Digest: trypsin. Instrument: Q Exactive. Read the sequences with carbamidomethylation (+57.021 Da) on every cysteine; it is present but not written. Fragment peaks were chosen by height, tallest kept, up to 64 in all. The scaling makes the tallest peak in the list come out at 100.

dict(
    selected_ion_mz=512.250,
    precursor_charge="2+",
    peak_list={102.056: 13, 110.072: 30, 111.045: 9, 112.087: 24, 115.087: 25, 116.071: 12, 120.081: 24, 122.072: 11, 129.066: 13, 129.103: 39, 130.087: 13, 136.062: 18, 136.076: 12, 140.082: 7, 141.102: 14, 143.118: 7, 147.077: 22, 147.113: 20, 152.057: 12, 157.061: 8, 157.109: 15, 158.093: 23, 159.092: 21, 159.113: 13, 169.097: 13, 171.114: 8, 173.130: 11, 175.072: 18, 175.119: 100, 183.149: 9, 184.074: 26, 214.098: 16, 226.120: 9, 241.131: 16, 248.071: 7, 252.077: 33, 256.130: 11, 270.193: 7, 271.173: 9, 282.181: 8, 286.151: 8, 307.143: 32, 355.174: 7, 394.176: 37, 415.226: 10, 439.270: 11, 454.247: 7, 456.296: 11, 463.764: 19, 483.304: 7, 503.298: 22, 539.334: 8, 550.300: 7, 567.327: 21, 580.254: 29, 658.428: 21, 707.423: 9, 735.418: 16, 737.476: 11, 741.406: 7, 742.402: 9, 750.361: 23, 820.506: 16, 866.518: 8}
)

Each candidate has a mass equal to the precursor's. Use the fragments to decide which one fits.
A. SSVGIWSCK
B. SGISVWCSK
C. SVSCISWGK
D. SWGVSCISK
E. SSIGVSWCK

A, SSVGIWSCK. Matched ions (b and y): 6 for A, 3 for B, 2 for C, 1 for D and 4 for E.

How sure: near certain
Interpreted peaks: 129.103 = y1-H2O, 130.087 = y1-NH3, 147.077 = a2, 147.113 = y1, 157.061 = b2-H2O, 159.092 = immonium W, 175.072 = b2, 256.130 = b3-H2O, 307.143 = y2, 394.176 = y3, 580.254 = y4, 750.361 = y6